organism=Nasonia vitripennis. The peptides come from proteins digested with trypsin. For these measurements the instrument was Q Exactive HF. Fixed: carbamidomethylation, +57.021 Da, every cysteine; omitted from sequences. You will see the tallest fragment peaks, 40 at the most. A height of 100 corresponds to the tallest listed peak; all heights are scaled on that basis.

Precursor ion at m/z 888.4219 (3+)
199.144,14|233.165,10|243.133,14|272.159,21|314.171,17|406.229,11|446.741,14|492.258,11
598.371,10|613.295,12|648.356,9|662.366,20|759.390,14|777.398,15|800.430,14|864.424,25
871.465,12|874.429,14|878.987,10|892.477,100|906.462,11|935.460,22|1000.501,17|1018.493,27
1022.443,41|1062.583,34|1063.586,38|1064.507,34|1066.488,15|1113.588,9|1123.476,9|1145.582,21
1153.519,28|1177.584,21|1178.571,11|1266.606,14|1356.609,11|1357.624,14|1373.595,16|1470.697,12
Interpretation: IENQQGMTNLDEIIEASDGIM[Oxidation]VAR [good, 90%]
Modified residues: oxidation on M21 | Molecular formula: C109H183N31O42S2 | Theoretical neutral mass: 2662.2578 Da | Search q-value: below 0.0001 | Residues the ladder does not order: I1-E2, N3-Q5, G6-E12, G19-I20, M21-R24
Assignments: 1064.507 y10+; 864.424 y8+; 935.460 y9+; 1177.584 y11+; 662.366 y6+; 1000.501 y10-CH4SO+; 1373.595 b12+; 777.398 y7+; 1266.606 y23-H2O++; 243.133 b2+; 759.390 y7-H2O+; 800.430 y8-CH4SO+; 871.465 y9-CH4SO+; 613.295 b5+; 492.258 y4+; 598.371 y6-CH4SO+; 1113.588 y11-CH4SO+
Another precursor seems to contribute: VVDYTTAKEYADQLGIPFLETSAK [z=3] - 199.144 b2+; 314.171 b3+; 406.229 y4+; 648.356 y6+; 892.477 y8+; 1062.583 y10+